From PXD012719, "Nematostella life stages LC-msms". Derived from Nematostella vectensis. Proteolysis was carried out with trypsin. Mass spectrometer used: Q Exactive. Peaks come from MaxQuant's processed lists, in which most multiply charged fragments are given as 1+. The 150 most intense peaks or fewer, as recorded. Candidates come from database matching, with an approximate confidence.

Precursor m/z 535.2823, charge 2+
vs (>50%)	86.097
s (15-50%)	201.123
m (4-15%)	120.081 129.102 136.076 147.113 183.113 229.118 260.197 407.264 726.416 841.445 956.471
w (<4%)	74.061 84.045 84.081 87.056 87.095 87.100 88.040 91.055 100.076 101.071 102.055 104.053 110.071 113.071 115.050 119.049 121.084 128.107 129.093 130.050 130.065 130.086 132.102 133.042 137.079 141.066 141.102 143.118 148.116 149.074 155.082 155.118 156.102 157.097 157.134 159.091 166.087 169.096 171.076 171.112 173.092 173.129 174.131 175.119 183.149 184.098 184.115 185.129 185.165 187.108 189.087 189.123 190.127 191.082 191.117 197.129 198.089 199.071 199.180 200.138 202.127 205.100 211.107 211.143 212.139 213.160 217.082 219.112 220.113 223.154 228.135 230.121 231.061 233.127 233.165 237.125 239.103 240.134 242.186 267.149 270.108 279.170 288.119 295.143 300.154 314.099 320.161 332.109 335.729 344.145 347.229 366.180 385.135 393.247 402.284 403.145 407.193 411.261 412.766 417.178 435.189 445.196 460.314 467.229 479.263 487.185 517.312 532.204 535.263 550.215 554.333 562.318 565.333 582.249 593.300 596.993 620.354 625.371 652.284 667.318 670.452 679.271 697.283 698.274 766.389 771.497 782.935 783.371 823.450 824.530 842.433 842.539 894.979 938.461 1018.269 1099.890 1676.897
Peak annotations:
147.113	y1 +K
260.197	y2 +L
407.264	y3 +F
554.333	y4 +F
625.371	y5 +A
726.416	y6 +T
841.445	y7 +D
956.471	y8 +D
229.118	b2 +ID
344.145	b3 +D
445.196	b4 +T
129.102	y1-H2O
130.086	y1-NH3
242.186	y2-H2O
938.461	y8-H2O
211.107	b2-H2O
201.123	a2
155.082	int. TA-H2O
173.092	int. TA
189.087	int. DT-CO
191.117	int. AF-CO
199.071	int. DT-H2O
217.082	int. DT
219.112	int. AF
231.061	int. DD
267.149	int. FF-CO
270.108	int. DTA-H2O
288.119	int. DTA
295.143	int. FF
314.099	int. DDT-H2O
320.161	int. TAF
332.109	int. DDT
366.180	int. AFF
403.145	int. DDTA
435.189	int. DTAF
467.229	int. TAFF
479.263	int. AFFL
74.061	immonium T
84.081	immonium K-NH3
86.097	immonium L/I
88.040	immonium D
120.081	immonium F
87.100	immonium L/I M+1
121.084	immonium F M+1
148.116	y1 M+1
202.127	a2 M+1
220.113	int. AF M+1
230.121	b2 M+1
Proposed sequence: IDDTAFFLK, probability 99%
PTMs: none; Molecular formula: C51H76N10O15; Theoretical neutral mass: 1068.5492 Da; Matched intensity: 72%; Cleavages seen: 8 of 8; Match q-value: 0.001; Protein: Uncharacterized protein (NEMVEDRAFT_v1g241557, A7RYG4); Taxon: Nematostella vectensis; Precursor neutral mass: 1068.550 Da; Specificity: one end was not made by the enzyme; Order not shown by the fragments: none